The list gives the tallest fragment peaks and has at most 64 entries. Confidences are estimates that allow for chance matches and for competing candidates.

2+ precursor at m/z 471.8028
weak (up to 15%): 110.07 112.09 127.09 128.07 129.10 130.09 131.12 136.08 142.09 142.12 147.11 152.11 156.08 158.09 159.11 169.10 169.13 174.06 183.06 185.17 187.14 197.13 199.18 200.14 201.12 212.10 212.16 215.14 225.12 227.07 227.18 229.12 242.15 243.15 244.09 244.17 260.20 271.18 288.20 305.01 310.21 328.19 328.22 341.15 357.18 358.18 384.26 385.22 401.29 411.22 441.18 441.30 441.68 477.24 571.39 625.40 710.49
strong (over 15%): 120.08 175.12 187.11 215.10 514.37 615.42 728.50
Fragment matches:
175.12 → y1 +R
288.20 → y2 +L
401.29 → y3 +L
514.37 → y4 +I
615.42 → y5 +T
728.50 → y6 +I
215.10 → b2 +DV
328.19 → b3 +I
158.09 → y1-17
271.18 → y2-17
384.26 → y3-17
710.49 → y6-18
411.22 → b4-18
187.11 → a2
187.14 → IT-28 internal
197.13 → IT-18 internal
199.18 → IL-28 internal
215.14 → IT internal
227.18 → IL internal
310.21 → ITI-18 internal
328.22 → ITI internal
112.09 → imm(R-17)
ID: DVITILLR (prob. 99%)
PTMs: none
Chemical formula: C43H79N11O12
Monoisotopic mass: 941.5910 Da
Share of listed intensity explained: 72%
Bond coverage: 6 of 7
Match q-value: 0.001

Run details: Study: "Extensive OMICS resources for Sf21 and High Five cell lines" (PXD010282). Species listed for the study: Spodoptera frugiperda and Trichoplusia ni. Sample conditions: strain: Sf21; material: cells; extract: tryptic peptides, high pH reversed-phase prefractionated; method: MaxQuant Andromeda peak list, HCD FTMS. Digestion: trypsin. Where isotope peaks gave a fragment's charge, it was converted to its singly charged m/z.